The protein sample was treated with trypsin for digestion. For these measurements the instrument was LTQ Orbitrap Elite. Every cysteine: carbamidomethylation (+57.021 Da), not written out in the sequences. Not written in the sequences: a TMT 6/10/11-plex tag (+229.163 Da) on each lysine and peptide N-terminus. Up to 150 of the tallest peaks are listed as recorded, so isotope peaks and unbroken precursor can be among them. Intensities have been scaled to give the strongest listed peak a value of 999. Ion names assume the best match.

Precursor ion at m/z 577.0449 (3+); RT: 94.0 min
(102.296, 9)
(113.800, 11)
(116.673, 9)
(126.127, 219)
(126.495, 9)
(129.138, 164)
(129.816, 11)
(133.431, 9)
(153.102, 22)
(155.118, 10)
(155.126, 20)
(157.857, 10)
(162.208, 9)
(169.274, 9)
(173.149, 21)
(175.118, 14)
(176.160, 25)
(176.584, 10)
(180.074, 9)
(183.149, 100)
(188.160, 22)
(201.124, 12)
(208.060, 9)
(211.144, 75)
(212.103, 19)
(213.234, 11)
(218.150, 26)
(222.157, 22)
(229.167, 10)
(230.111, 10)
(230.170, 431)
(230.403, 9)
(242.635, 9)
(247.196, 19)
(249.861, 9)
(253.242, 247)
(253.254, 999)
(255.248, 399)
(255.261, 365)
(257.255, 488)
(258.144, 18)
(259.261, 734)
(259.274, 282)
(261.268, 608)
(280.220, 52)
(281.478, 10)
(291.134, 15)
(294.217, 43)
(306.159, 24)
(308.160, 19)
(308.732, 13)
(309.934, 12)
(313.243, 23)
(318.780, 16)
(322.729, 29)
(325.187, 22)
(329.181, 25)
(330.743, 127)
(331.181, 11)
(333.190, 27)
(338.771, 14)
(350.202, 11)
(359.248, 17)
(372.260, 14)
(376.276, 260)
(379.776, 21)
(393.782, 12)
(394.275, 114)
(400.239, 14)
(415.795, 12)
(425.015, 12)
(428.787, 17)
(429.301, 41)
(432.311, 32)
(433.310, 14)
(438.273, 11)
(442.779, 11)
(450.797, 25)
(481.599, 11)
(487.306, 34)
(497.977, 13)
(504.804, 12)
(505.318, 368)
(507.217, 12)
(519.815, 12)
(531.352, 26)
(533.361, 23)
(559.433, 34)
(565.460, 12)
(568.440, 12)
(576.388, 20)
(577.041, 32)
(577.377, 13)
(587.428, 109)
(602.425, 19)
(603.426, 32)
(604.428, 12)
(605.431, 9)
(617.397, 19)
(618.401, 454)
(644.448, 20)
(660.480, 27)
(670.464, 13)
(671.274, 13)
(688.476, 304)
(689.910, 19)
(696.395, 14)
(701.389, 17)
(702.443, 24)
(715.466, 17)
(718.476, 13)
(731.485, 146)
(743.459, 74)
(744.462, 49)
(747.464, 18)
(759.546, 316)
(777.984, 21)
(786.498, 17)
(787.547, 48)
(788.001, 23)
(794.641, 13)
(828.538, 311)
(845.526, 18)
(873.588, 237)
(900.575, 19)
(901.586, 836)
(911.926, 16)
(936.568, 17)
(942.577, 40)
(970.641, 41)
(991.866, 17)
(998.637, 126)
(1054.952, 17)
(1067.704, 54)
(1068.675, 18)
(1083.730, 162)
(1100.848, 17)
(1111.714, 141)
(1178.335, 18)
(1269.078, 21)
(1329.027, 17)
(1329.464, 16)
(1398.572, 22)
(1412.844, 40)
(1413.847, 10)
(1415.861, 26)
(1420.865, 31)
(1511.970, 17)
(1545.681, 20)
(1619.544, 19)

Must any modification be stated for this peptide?
No modifications to list.

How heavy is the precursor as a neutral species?
1728.113 Da, found by subtracting 1.00728 from the m/z and multiplying the difference by 3.

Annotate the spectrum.
376.28 (y1) | 505.32 (y2) | 618.40 (y3) | 731.49 (y4) | 828.54 (y5) | 942.58 (y6) | 587.43 (b1) | 294.22 (b1^2) | 688.48 (b2) | 787.55 (b3) | 394.28 (b3^2) | 901.59 (b4) | 998.64 (b5) | 1111.71 (b6) | 359.25 (y1-NH3) | 487.31 (y2-H2O) | 670.46 (b2-H2O) | 442.78 (b4-NH3^2) | 559.43 (a1) | 660.48 (a2) | 759.55 (a3) | 873.59 (a4) | 970.64 (a5) | 1083.73 (a6) | 577.04 (precursor^3) | 325.19 (int NPL) | 438.27 (int NPLI) | 230.17 (whole tag) | 126.13 (tag reporter) | 129.14 (tag reporter) | 577.38 (precursor^3 isotope)

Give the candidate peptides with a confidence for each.
KTVNPLIEK
Confidence: 0.99